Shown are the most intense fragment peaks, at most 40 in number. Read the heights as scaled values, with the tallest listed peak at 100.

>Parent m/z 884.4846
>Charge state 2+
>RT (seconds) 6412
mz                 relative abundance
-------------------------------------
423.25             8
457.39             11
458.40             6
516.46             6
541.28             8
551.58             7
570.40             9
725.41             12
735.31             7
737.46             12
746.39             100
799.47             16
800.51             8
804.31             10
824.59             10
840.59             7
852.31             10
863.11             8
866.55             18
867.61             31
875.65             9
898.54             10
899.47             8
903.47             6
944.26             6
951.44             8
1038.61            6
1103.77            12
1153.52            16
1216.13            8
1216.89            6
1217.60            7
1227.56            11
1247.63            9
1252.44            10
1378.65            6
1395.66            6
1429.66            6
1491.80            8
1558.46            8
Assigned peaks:
- 516.46: b5
- 541.28: y5
- 725.41: y7
- 737.46: y15-H2O^2
- 746.39: y15^2
- 824.59: y8
- 875.65: precursor-H2O^2
- 944.26: b9
- 1038.61: y10
- 1153.52: y11
- 1227.56: b12
- 1252.44: y12
- 1429.66: b14
- 1491.80: y15
Possible sequences:
1) LYPAAVDTIVAIMAEGK(+6) (prob. 99%)
Molecular formula: C74[13C]6H132N18O24S; Monoisotopic mass: 1766.9584 Da; Precursor mass error: -2.1 ppm; Bond coverage: 8 of 16; Organism: Mus musculus

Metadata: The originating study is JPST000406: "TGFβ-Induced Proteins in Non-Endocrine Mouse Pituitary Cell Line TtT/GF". Organism: Mus musculus. Conditions of this sample: strain: TtT/GF; material: cultured cells; silac mix: vehicle (light) and TGFβ (heavy); fraction: fraction 4. Digested with trypsin. The instrument in this experiment was LTQ Orbitrap. Fragments were measured at unit resolution, so match them within 0.5 m/z.